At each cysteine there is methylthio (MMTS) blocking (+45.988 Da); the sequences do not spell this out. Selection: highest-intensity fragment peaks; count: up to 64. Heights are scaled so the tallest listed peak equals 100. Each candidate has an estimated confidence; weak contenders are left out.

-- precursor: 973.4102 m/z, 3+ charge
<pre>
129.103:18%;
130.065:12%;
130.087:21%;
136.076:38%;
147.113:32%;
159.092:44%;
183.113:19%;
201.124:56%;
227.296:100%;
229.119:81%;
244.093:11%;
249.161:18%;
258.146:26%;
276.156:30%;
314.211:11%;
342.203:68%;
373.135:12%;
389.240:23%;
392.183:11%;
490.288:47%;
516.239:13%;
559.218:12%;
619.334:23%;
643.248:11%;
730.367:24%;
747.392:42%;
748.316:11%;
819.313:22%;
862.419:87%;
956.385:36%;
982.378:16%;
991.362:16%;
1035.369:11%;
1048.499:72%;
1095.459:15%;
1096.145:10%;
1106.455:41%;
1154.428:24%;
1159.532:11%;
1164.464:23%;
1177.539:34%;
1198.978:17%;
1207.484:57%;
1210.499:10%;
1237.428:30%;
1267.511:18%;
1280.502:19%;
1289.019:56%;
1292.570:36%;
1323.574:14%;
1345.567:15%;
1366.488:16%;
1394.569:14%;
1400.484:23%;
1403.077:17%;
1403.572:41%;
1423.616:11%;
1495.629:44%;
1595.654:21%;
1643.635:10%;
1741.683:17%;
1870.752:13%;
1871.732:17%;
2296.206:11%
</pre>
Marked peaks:
m/z 147.113: y1
m/z 276.156: y2
m/z 389.240: y3
m/z 490.288: y4
m/z 619.334: y5
m/z 747.392: y6
m/z 862.419: y7
m/z 1048.499: y8
m/z 1177.539: y9
m/z 1292.570: y10
m/z 1423.616: y11
m/z 1595.654: y13
m/z 1106.455: y18++
m/z 1207.484: y20++
m/z 1289.019: y21++
m/z 1345.567: y22++
m/z 1403.077: y23++
m/z 229.119: b2
m/z 342.203: b3
m/z 1323.574: b11
m/z 1495.629: b13
m/z 748.316: b13++
m/z 1741.683: b15
m/z 1870.752: b16
m/z 129.103: y1-H2O
m/z 130.087: y1-NH3
m/z 258.146: y2-H2O
m/z 730.367: y6-NH3
m/z 516.239: y8-NH3++
m/z 1159.532: y9-H2O
m/z 1198.978: y20-NH3++
m/z 1280.502: y21-NH3++
m/z 1394.569: y23-NH3++
m/z 201.124: a2
m/z 314.211: a3
m/z 244.093: int DQ
m/z 373.135: int DQE
m/z 392.183: int DIY
m/z 559.218: int EWDQ
m/z 136.076: Y immonium
m/z 159.092: W immonium
m/z 1403.572: y23++ isotope
Proposed peptides:
- IDIYSDTRDEDGDMDEWDQETLEK - almost certain, 99%
Chemical formula: C121H180N30O52S; Calculated monoisotopic mass: 2917.2084 Da; Mass error: +0.1 ppm; Bonds covered: 17 of 23; Measured neutral mass: 2917.209 Da

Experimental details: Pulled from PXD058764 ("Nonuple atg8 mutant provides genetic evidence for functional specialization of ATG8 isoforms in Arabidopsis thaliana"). The material is from Arabidopsis thaliana. Conditions of this sample: strain: Col-0; material: seedlings, 7-day-old; extract: streptavidin pull-down of biotinylated proteins, on-bead trypsin digest. Digestion enzyme: trypsin. Fragmentation: HCD; instrument: Orbitrap Exploris 480.